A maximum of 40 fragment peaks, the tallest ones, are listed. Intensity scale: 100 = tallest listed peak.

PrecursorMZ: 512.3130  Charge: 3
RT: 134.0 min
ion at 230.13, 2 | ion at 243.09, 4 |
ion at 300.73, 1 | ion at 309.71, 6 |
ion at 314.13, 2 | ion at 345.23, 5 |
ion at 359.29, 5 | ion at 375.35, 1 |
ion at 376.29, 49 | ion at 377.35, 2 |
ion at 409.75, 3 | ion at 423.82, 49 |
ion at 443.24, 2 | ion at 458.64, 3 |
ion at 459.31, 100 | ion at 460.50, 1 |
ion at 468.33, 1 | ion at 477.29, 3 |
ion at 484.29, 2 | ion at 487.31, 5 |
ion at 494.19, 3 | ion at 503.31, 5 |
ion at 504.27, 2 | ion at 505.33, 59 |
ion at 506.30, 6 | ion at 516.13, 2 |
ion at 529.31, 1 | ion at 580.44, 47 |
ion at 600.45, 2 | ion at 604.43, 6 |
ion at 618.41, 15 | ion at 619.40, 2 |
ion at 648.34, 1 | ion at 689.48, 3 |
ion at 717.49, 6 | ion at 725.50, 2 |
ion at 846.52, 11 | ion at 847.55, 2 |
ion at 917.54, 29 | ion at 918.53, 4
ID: (+229.16)-FGAVLEALEK(+229.16), very strong, 99%
Modifications: a TMT 6/10/11-plex tag on the N-terminus and a TMT 6/10/11-plex tag on K10
Elemental formula: C66[13C]8H121N13[15N]2O19
Calculated mass: 1533.9172 Da
Share of listed intensity explained: 78%
Cleavages seen: 5 of 9
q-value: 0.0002
Taxon: Homo sapiens
Observed mass: 1533.917 Da
Order not shown by the fragments: F1-V4, L8-E9
Peak identities:
* 459.31 = b7^2+
* 505.33 = y2 or b3
* 423.82 = b6^2+
* 376.29 = y1
* 917.54 = b7
* 618.41 = y3
* 846.52 = b6
* 604.43 = b4
* 309.71 = y3^2+
* 717.49 = b5
* 345.23 = y4^2+
* 918.53 = b7 iso1
* 689.48 = y4
* 477.29 = a3
* 409.75 = y5^2+
* 600.45 = y3-18
* 847.55 = b6 iso1
* 619.40 = y3 iso1

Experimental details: The sample was sourced from Homo sapiens. Enzyme used for proteolysis: trypsin. Fragmentation by CID; spectra measured on Orbitrap Fusion Lumos. Fragment m/z values are accurate only to about 0.5.